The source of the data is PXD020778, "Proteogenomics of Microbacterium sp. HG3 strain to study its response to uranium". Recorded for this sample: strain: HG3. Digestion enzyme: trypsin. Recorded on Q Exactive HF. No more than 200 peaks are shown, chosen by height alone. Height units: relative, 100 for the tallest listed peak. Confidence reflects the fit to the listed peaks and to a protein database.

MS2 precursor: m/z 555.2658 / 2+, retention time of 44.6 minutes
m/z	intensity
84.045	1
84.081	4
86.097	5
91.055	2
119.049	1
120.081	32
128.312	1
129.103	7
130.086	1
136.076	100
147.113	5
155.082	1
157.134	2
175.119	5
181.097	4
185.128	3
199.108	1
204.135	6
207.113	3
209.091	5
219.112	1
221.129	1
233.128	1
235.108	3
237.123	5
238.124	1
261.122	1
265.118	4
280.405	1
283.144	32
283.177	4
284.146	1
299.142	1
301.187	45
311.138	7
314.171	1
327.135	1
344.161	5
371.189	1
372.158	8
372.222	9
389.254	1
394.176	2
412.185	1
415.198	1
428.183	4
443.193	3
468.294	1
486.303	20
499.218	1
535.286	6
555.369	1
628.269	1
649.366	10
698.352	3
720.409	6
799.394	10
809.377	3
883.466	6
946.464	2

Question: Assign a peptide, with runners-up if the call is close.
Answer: YFTYYAPGK, highly likely

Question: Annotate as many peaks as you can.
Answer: 136.08: immonium Y, 301.19: y3, 120.08: immonium F, 283.14: a2, 799.39: y7, 372.22: y4, 311.14: b2, 129.10: y1-H2O, 204.14: y2, 535.29: y5, 237.12: internal TY-CO, 147.11: y1, 265.12: internal TY, 428.18: internal TYY, 84.08: immonium K-NH3, 283.18: y3-H2O, 235.11: internal YA, 698.35: y6, 207.11: internal YA-CO, 394.18: b3-H2O, 946.46: y8, 412.19: b3, 130.09: y1-NH3, 155.08: internal PG, 327.14: internal YY, 499.22: internal TYYA, 284.15: a2 13C, 238.12: internal TY-CO 13C